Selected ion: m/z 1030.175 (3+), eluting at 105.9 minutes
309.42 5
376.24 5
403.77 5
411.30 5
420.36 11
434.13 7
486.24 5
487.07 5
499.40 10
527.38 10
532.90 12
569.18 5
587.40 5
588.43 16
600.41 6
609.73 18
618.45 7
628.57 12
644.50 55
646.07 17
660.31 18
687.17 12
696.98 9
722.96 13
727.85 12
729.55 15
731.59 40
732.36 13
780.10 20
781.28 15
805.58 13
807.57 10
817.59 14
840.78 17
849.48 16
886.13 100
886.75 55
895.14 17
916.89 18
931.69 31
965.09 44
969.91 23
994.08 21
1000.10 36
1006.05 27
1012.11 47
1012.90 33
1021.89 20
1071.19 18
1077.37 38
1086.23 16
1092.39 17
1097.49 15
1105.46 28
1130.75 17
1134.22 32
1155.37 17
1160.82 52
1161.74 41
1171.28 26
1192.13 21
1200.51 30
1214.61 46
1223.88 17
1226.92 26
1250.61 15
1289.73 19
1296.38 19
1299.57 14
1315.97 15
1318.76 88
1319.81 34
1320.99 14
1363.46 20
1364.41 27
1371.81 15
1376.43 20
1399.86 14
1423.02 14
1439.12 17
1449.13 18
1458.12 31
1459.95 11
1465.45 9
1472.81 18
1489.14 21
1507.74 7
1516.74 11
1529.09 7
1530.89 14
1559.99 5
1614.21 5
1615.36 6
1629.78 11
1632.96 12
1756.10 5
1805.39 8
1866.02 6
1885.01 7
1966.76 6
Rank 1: M(ox)GVEAVMALLEGTPDTPAC(cam)VVSLSGNQAVR - 55%; alternatively MGVEAVM(ox)ALLEGTPDTPAC(cam)VVSLSGNQAVR - 35%
Positional isomers that this scan does not fully resolve.
Neutral mass: 3087.503 Da
Peak assignments (first sequence): y17(2+) (886.13), b13 (1318.76), y6 (644.50), b11 (1160.82), y19(2+) (965.09), b11 13C (1161.74), y7 (731.59), y21-H2O(2+) (1077.37), b13 13C (1319.81), y9 (931.69), b29(2+) (1458.12), y15(2+) (780.10), y12 (1289.73), y21(2+) (1086.23), y14(2+) (729.55), b15 (1530.89), b8 (805.58), b16-H2O(2+) (807.57), y5 (587.40), b5-H2O (486.24)

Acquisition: Proteolysis was carried out with trypsin. Expect fragment mass errors of up to 0.5 m/z.